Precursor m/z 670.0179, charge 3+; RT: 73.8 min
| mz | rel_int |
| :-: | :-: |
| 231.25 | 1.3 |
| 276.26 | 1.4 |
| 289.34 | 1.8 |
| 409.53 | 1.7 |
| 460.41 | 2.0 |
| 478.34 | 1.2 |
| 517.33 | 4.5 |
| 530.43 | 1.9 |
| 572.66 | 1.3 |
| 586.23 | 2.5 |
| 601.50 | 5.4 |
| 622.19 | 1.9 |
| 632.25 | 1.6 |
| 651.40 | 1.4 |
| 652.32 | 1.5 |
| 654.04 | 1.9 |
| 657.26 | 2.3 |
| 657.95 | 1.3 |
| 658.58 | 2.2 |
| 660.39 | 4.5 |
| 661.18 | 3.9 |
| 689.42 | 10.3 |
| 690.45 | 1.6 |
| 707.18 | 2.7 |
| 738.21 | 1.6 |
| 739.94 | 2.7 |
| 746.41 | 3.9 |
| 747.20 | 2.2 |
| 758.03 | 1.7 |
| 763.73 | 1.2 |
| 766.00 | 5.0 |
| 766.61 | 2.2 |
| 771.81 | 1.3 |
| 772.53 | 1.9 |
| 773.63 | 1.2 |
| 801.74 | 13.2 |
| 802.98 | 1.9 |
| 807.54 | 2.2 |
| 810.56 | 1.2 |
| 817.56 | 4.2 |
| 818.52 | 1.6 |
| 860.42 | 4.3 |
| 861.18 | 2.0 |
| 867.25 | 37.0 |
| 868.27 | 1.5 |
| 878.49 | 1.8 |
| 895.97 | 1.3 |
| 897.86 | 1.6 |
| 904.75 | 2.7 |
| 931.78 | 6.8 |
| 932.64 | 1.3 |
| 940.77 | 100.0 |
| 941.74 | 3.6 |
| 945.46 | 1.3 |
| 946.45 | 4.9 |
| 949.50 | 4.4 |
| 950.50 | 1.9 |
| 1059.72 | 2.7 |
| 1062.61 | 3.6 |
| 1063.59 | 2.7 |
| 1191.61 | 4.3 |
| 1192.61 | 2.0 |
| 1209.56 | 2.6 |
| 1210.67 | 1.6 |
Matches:
1. KFMASIEAALEKGDVEAAK | 0.99
Chemical formula: C88H146N22O29S; Theoretical neutral mass: 2007.0347 Da; Precursor error: -1.4 ppm; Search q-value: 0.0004; Observed mass: 2007.032 Da; Residues the ladder does not order: S5-E7, G13-D14, V15-K19
Fragment matches:
y5 517.33
y12²⁺ 601.50
y7 689.42
y7 13C 690.45
b14²⁺ 746.41
y15²⁺ 766.00
y16²⁺ 801.74
b7 807.54
y8 817.56
y8 13C 818.52
y17²⁺ 867.25
y18²⁺ 940.77
y9 946.45
b9 949.50
b9 13C 950.50
y10 1059.72
b10 1062.61
b10 13C 1063.59
b11 1191.61
b11 13C 1192.61

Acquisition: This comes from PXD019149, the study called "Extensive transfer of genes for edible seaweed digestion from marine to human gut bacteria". The biological material was derived from Bacteroides thetaiotaomicron. Experimental condition: strain: 3731. Digestion of the proteins employed trypsin. Acquisition: CID on LTQ Orbitrap Classic. The fragment scans are low resolution (about ±0.5 m/z).